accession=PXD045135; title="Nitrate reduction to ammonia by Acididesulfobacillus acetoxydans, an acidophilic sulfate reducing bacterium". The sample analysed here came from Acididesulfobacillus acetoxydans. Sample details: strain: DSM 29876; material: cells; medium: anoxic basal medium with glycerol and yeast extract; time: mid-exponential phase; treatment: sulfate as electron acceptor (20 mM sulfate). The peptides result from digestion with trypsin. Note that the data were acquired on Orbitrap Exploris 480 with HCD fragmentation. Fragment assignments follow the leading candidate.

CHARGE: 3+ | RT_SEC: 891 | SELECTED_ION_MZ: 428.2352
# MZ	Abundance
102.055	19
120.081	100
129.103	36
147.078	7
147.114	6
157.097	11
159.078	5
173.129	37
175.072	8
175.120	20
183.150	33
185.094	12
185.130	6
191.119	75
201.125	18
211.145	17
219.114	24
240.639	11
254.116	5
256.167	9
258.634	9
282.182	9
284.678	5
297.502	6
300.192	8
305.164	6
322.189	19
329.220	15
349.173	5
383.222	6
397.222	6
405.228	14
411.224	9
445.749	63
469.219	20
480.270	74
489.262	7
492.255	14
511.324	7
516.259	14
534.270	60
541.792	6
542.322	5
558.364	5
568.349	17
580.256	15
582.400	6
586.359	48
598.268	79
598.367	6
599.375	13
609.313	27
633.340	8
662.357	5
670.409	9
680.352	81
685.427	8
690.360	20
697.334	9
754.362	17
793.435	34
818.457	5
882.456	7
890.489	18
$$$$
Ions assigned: 175.120 [y1], 322.189 [y2], 598.268 [y4], 697.334 [y5], 349.173 [y5²⁺], 754.362 [y6], 329.220 [b3], 586.359 [b6], 685.427 [b7], 305.164 [y2-NH3], 405.228 [y3-CH4SO], 534.270 [y4-CH4SO], 580.256 [y4-H2O], 633.340 [y5-CH4SO], 690.360 [y6-CH4SO], 511.324 [b5-H2O], 256.167 [b5-H2O²⁺], 568.349 [b6-H2O], 284.678 [b6-H2O²⁺], 558.364 [a6], 282.182 [internal-TVV-H2O], 300.192 [internal-TVV], 102.055 [imm(E)], 120.081 [imm(F)]
Candidate peptides: {"KTVVTGVEM(+15.99)FR": "99%"}
Calculated monoisotopic mass: 1281.6751 Da; Matched intensity: 41%; Bond coverage: 6 of 10; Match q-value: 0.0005; Protein: Elongation factor Tu (tuf, A0A8S0W6T7); Residues whose order the peaks leave open: K1-V3, V4-T5, E8-M9
Probably mixed in: AFSSPLAEPHAR (3+, m/z 428.22): 219.114 [b2], 480.270 [y4], 609.313 [y5], 680.352 [y6], 793.435 [y7], 890.489 [y8]